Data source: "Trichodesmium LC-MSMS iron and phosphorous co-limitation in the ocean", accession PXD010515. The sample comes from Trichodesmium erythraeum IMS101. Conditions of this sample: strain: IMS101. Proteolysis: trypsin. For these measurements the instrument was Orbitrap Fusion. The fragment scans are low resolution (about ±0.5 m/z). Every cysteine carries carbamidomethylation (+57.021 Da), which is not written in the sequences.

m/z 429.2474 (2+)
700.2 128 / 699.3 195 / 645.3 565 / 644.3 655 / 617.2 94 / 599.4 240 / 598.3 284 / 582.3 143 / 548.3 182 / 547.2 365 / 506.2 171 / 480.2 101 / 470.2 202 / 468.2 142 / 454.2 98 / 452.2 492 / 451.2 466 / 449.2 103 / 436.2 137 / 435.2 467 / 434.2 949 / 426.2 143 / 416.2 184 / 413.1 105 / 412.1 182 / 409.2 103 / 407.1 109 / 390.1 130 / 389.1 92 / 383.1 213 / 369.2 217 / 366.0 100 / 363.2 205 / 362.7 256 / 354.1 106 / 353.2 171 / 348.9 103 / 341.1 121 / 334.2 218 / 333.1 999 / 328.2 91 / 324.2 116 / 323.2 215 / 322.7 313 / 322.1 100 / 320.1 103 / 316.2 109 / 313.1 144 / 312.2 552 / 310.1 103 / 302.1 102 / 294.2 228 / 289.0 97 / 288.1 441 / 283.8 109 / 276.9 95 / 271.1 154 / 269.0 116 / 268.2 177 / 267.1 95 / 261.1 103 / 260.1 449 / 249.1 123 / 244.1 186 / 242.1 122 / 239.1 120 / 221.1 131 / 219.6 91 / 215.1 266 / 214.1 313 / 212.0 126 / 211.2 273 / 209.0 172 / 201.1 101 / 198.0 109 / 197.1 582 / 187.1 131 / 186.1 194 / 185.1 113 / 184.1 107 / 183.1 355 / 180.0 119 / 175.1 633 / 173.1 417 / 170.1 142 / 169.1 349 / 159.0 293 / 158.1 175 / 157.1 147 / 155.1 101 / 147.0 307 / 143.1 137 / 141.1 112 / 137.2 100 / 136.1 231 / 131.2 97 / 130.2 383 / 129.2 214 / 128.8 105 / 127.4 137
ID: VNPITWK, 99%
Elemental formula: C41H64N10O10 | Precursor mass error: -0.5 ppm | Matched intensity: 20% | Cleavages seen: 5 of 6 | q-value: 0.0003 | Protein: Methylthioribose-1-phosphate isomerase (mtnA, Q113K5) | Taxon: Trichodesmium erythraeum | Precursor neutral mass: 856.480 Da
Annotated peaks: 333.1 y(2); 434.2 y(3); 644.3 y(5); 547.2 y(4); 214.1 b(2); 322.7 y(5)++; 147.0 y(1); 159.0 Imm-W; 186.1 a(2)